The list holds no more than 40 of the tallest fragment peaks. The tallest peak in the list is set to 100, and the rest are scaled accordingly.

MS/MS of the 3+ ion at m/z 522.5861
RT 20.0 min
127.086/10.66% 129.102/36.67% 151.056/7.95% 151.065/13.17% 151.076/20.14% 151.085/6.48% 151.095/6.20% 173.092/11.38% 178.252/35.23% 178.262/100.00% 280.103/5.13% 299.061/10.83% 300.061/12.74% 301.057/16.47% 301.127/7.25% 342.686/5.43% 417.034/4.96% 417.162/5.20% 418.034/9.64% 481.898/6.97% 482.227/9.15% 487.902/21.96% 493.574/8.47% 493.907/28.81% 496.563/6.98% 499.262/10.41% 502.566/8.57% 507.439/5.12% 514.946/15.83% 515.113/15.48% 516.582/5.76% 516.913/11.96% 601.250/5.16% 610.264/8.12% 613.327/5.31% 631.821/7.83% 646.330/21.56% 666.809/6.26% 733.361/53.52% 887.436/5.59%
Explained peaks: 613.327 [y5], 342.686 [y6++ +A], 631.821 [y11++], 493.574 [y13+++ +SE], 610.264 [b11++], 666.809 [b12++ +I], 129.102 [y1-H2O], 516.582 [p-H2O+++], 516.913 [p-NH3+++]
Best match: SSEKAYSEAHEISK
P(correct): 90%
Mods: none; Monoisotopic mass: 1564.7369 Da; Error: -0.3 ppm; Intensity explained: 16%; Backbone bonds with an ion: 6 of 13; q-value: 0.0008; Source protein: 14-3-3 protein gamma (YWHAG, P61981); Precursor neutral mass: 1564.736 Da

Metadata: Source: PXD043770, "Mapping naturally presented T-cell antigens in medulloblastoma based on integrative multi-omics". The sample is from Homo sapiens. Prep note: protease digestion skipped. Note that the data were acquired on Orbitrap Fusion Lumos with HCD fragmentation.